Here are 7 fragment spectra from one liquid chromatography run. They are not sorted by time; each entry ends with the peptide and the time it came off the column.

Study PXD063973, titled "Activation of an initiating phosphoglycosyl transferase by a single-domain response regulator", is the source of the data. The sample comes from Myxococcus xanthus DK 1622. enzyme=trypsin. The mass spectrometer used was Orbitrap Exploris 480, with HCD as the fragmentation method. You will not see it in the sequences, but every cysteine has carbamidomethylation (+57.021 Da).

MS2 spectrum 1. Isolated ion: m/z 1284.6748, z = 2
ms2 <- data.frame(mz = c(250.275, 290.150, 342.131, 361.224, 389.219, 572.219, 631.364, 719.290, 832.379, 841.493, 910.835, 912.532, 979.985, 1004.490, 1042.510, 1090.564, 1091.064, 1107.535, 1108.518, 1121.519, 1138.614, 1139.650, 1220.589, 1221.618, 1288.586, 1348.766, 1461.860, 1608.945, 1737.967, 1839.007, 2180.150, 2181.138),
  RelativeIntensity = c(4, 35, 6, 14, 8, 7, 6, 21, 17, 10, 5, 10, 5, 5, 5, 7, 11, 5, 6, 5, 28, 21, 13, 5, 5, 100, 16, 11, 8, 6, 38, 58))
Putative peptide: FAAVPDETEFIPLPEAPLPVRYP
Probability: 0.99
Alternatives: none
Ion assignments: 290.150 -> b3, 342.131 -> int(PDE), 361.224 -> a4, 389.219 -> b4, 572.219 -> int(PDETE), 631.364 -> y5, 719.290 -> int(PDETEF), 841.493 -> y7, 912.532 -> y8, 1090.564 -> y19++, 1091.064 -> y19++ 13C, 1138.614 -> y10, 1220.589 -> b11, 1348.766 -> y12, 1461.860 -> y13, 1608.945 -> y14, 1737.967 -> y15, 1839.007 -> y16, 2180.150 -> y19, 2181.138 -> y19 13C
Eluted at 41.6 min

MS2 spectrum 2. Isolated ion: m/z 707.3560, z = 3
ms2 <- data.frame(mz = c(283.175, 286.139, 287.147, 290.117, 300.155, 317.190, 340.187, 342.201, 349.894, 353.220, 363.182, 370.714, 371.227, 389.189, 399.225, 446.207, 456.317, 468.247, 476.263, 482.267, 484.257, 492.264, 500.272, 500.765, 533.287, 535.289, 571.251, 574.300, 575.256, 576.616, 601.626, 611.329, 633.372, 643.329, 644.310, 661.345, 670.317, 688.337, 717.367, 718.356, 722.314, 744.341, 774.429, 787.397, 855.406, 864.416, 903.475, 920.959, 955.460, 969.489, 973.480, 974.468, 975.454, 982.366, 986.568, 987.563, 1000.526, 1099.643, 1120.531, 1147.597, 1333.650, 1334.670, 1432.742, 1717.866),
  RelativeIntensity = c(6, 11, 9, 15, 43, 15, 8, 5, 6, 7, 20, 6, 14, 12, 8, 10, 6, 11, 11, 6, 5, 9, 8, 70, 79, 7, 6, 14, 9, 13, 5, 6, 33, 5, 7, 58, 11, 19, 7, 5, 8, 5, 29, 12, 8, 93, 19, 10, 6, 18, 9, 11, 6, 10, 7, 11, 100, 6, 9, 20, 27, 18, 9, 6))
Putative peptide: ADLVTGMVGEFPELQGIMGR
Probability: 0.99
Alternatives: none
Ion assignments: 286.139 -> int(VGE), 290.117 -> int(TGM), 300.155 -> b3, 340.187 -> int(PEL), 363.182 -> y3, 371.227 -> a4, 389.189 -> int(VTGM), 399.225 -> b4, 468.247 -> int(PELQ), 476.263 -> y4, 482.267 -> b5-H2O, 500.272 -> b5, 500.765 -> y9++, 533.287 -> y5, 574.300 -> y10++, 644.310 -> y6-NH3, 661.345 -> y6, 670.317 -> b7-H2O, 688.337 -> b7, 774.429 -> y7, 787.397 -> b8, 903.475 -> y8, 955.460 -> b10-H2O, 973.480 -> b10, 1000.526 -> y9, 1120.531 -> b11, 1147.597 -> y10, 1333.650 -> y12, 1432.742 -> y13
Eluted at 40.9 min

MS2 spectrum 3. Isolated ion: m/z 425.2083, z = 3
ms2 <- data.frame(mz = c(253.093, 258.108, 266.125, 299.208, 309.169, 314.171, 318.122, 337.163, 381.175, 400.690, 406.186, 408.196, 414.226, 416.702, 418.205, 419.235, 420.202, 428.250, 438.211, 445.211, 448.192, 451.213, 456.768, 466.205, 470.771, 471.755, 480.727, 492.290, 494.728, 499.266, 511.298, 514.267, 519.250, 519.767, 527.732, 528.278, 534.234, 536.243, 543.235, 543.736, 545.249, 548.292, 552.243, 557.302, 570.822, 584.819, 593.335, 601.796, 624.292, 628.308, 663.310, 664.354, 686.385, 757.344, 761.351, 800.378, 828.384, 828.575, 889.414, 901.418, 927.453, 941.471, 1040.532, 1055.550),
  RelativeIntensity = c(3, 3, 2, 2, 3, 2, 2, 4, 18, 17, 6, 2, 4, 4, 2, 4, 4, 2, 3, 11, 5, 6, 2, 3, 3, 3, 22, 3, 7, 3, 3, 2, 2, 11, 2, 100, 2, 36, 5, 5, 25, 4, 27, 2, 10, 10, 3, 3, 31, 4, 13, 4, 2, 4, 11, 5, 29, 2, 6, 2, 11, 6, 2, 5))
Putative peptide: AIEAGAHAFACR
Probability: 0.99
Alternatives: none
Ion assignments: 258.108 -> int(EAG), 266.125 -> int(GAH), 314.171 -> b3, 318.122 -> y2-NH3, 337.163 -> int(AGAH), 381.175 -> y6++, 406.186 -> y3, 416.702 -> y7++, 445.211 -> y8++, 480.727 -> y9++, 536.243 -> y10-H2O++, 545.249 -> y10++, 601.796 -> y11++, 624.292 -> y5, 761.351 -> y6, 889.414 -> y8
Eluted at 14.5 min

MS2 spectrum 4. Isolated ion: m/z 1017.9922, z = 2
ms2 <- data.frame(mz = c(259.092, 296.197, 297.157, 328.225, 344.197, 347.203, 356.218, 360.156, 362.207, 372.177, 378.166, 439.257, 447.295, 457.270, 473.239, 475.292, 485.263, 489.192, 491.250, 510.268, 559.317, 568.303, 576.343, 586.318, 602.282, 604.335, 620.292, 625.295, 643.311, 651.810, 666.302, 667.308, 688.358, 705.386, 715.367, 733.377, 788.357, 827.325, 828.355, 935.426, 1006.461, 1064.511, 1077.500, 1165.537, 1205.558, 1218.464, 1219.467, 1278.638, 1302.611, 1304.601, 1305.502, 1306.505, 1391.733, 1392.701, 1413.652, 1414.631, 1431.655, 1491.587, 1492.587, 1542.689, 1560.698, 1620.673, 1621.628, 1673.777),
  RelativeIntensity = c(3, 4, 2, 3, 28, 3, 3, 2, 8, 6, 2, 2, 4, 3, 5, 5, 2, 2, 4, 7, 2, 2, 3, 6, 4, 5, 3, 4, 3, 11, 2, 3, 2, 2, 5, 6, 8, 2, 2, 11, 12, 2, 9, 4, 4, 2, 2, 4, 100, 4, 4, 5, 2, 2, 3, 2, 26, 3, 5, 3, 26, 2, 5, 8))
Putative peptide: FTLLEEPQAAFYDYTAR
Probability: 0.99
Alternatives: none
Ion assignments: 259.092 -> int(EE), 297.157 -> int(PQA), 328.225 -> int(TLL), 344.197 -> b3-H2O, 347.203 -> y3, 356.218 -> int(LLE), 362.207 -> b3, 372.177 -> int(LEE), 447.295 -> a4, 475.292 -> b4, 485.263 -> int(LLEE), 510.268 -> y4, 576.343 -> a5, 586.318 -> b5-H2O, 604.335 -> b5, 625.295 -> y5, 651.810 -> y11++, 705.386 -> a6, 715.367 -> b6-H2O, 733.377 -> b6, 788.357 -> y6, 935.426 -> y7, 1006.461 -> y8, 1077.500 -> y9, 1205.558 -> y10, 1302.611 -> y11, 1413.652 -> y12-H2O, 1414.631 -> y12-NH3, 1431.655 -> y12, 1542.689 -> y13-H2O, 1560.698 -> y13, 1673.777 -> y14
Eluted at 35.4 min

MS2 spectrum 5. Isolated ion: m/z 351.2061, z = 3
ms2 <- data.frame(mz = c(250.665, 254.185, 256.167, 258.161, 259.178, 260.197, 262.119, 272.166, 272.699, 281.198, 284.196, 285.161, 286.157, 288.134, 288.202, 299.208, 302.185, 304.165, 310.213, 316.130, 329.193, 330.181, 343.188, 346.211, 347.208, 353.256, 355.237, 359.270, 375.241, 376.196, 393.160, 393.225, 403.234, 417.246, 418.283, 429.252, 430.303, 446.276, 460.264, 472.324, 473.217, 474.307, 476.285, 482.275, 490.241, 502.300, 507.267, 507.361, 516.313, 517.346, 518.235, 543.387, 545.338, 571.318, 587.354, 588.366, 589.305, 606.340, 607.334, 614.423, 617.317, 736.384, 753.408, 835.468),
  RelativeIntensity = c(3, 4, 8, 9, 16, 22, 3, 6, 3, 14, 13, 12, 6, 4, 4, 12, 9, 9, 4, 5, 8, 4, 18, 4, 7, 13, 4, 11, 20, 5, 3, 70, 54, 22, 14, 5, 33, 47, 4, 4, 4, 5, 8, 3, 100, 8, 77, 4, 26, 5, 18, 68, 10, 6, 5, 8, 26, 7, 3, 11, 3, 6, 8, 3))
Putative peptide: AKVFVNFAR
Probability: 0.98
Alternatives: none
Ion assignments: 262.119 -> int(NF), 281.198 -> b3-H2O, 299.208 -> b3, 346.211 -> int(VFV), 375.241 -> int(KVF), 376.196 -> y3-NH3, 393.225 -> y3, 418.283 -> a4, 429.252 -> b4-NH3, 446.276 -> b4, 474.307 -> int(KVFV), 482.275 -> y8-NH3++, 490.241 -> y4-NH3, 507.267 -> y4, 545.338 -> b5, 589.305 -> y5-NH3, 606.340 -> y5, 736.384 -> y6-NH3, 753.408 -> y6
Eluted at 19.8 min

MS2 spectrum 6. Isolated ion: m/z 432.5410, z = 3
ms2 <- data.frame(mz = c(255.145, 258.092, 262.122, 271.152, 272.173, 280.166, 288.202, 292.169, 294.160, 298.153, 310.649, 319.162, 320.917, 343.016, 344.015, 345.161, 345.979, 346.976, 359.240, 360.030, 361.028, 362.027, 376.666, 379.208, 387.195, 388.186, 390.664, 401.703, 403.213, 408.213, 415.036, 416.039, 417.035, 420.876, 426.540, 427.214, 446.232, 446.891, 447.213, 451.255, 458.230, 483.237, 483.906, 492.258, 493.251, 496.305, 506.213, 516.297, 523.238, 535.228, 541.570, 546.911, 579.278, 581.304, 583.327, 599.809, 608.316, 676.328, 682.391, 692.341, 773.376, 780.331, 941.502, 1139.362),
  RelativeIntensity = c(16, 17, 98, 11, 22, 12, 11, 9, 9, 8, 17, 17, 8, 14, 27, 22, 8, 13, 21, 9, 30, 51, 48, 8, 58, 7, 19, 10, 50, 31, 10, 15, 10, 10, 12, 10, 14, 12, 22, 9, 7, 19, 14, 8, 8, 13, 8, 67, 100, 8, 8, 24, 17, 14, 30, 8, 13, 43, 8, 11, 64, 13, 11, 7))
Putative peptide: GGRHDPCIMPR
Probability: 0.99
Alternatives: none
Ion assignments: 255.145 -> y2-NH3, 258.092 -> int(PC), 262.122 -> b5++, 271.152 -> b3, 272.173 -> y2, 310.649 -> b6++, 387.195 -> y6++, 390.664 -> b7++, 403.213 -> y3, 408.213 -> b4, 426.540 -> p-H2O+++, 506.213 -> b5-NH3, 516.297 -> y4, 523.238 -> b5, 676.328 -> y5, 773.376 -> y6
Eluted at 11.5 min

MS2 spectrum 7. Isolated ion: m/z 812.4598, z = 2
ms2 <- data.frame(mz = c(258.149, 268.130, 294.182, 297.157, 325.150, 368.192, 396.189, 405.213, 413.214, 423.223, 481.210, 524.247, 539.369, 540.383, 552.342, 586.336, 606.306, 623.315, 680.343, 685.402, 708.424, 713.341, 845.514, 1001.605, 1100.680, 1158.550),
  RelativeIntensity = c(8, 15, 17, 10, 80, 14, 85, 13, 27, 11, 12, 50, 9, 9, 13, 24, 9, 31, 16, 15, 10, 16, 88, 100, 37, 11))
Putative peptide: (-17.03)-QVGGAQVGVPILVEFK
Probability: 0.99
Alternatives: none
Ion assignments: 268.130 -> b3, 294.182 -> y2, 297.157 -> a4, 325.150 -> b4, 368.192 -> a5, 396.189 -> b5, 405.213 -> y3-H2O, 423.223 -> y3, 524.247 -> b6, 552.342 -> int(PILVE), 623.315 -> b7, 680.343 -> b8, 845.514 -> y7, 1001.605 -> y9, 1100.680 -> y10
Eluted at 41.5 min